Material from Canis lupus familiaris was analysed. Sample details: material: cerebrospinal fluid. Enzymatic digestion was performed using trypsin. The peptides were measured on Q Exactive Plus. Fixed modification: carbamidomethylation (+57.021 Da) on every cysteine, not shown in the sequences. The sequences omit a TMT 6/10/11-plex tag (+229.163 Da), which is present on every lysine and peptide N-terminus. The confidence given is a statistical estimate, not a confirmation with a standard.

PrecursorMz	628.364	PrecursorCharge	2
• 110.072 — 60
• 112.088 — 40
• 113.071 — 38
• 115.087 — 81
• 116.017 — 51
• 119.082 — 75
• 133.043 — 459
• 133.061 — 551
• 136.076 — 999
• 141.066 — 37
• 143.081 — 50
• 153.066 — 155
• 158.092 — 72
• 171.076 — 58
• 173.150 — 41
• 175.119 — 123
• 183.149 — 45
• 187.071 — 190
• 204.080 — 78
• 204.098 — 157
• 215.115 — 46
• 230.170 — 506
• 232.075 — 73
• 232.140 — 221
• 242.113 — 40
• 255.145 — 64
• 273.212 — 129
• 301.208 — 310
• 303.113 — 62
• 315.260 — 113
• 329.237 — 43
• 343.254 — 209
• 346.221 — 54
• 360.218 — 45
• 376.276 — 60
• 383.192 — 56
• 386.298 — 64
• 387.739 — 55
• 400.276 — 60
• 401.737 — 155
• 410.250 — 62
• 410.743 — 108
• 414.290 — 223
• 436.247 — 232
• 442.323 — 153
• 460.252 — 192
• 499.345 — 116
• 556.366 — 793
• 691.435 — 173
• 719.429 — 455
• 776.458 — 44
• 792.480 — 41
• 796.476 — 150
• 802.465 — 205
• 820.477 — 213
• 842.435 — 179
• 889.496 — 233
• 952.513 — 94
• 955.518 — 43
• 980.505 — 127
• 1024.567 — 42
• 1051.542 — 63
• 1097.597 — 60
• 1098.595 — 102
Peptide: ALPLGDVEGR
Est. probability: 99%
Molecular formula: C52[13C]4H95N14[15N]O17
Explained intensity: 23%
Cleavages seen: 5 of 9
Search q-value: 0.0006
Measured neutral mass: 1254.713 Da
Order not shown by the fragments: P3-D6, V7-E8
Peak labels: 175.119 y1 | 232.140 y2 | 460.252 y4 | 842.435 y8 | 955.518 y9 | 301.208 b1 | 414.290 b2 | 796.476 b6 | 158.092 y1-NH3 | 215.115 y2-NH3 | 273.212 a1 | 386.298 a2 | 112.088 R-NH3 immonium | 230.170 intact tag